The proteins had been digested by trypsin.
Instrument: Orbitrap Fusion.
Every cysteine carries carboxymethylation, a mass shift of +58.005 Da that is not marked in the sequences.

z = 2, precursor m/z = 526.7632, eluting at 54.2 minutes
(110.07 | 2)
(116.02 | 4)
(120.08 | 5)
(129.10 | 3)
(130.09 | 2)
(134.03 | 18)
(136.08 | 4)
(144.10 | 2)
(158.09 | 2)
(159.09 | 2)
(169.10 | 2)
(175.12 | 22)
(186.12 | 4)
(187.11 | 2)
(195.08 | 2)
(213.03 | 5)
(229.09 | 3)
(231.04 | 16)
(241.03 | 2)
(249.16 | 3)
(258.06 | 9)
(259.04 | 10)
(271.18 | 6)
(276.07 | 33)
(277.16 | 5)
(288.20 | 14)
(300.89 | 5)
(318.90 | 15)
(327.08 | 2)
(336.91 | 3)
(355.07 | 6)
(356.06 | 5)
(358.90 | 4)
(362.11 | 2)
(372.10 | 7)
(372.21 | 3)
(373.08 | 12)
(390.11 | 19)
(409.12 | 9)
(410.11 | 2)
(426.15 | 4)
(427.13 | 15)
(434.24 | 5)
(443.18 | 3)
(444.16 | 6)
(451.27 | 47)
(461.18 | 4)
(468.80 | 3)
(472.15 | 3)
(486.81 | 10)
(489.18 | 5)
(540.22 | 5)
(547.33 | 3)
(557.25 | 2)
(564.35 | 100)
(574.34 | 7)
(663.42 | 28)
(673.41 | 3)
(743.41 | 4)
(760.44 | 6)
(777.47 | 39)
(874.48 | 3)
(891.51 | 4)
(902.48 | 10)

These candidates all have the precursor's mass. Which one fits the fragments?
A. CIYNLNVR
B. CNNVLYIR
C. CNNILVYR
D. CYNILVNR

Answer: B, CNNVLYIR. In terms of matched b and y ions, the counts are 2 for A, 10 for B, 6 for C and 2 for D.

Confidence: 0.99
Annotated peaks:
175.12 y1
288.20 y2
451.27 y3
564.35 y4
663.42 y5
777.47 y6
891.51 y7
276.07 b2
390.11 b3
489.18 b4
158.09 y1-NH3
271.18 y2-NH3
434.24 y3-NH3
547.33 y4-NH3
760.44 y6-NH3
874.48 y7-NH3
258.06 b2-H2O
259.04 b2-NH3
372.10 b3-H2O
373.08 b3-NH3
472.15 b4-NH3
134.03 a1
362.11 a3
461.18 a4
229.09 int NN
249.16 int LY-CO
277.16 int LY
136.08 immonium Y